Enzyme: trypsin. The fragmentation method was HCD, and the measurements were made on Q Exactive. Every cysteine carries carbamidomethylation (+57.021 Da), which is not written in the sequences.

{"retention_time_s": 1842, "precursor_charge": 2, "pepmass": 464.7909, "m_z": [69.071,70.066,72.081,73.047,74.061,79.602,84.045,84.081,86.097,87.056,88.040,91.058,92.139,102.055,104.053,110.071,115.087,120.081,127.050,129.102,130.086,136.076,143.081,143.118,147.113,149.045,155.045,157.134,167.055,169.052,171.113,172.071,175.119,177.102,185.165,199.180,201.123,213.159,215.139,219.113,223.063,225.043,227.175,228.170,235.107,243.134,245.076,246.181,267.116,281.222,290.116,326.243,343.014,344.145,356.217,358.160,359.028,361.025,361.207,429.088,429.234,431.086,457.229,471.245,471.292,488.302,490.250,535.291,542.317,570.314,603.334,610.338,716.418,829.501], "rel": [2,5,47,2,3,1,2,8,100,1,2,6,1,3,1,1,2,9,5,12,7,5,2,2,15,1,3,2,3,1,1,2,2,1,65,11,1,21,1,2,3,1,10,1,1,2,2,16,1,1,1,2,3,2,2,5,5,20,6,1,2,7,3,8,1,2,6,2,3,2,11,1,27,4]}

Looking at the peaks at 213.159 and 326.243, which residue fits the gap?
Delta = 113.084; match: leucine or isoleucine (L/I) (residue mass 113.084).

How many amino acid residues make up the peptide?
The peptide is 8 residues long.

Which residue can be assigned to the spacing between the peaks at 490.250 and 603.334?
The residue mass of leucine or isoleucine (L/I) is 113.084, which matches the gap of 113.084.

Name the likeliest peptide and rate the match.
VILLEDVK [very high, 99%]

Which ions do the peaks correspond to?
72.081: imm V, 84.045: imm E-18, 84.081: imm K-17, 86.097: imm L/I, 88.040: imm D, 102.055: imm E, 129.102: y1-18, 130.086: y1-17, 147.113: y1, 185.165: a2, 199.180: internal-IL-28, 213.159: b2, 215.139: internal-LE-28, 227.175: internal-IL, 228.170: y2-18, 243.134: internal-LE, 245.076: internal-ED, 246.181: y2, 326.243: b3, 344.145: internal-EDV, 356.217: internal-LLE, 358.160: internal-LED, 361.207: y3, 457.229: internal-LEDV, 471.245: internal-LLED, 490.250: y4, 603.334: y5, 716.418: y6, 829.501: y7

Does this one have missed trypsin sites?
There are none.

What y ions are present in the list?
y1, y2, y3, y4, y5, y6 and y7.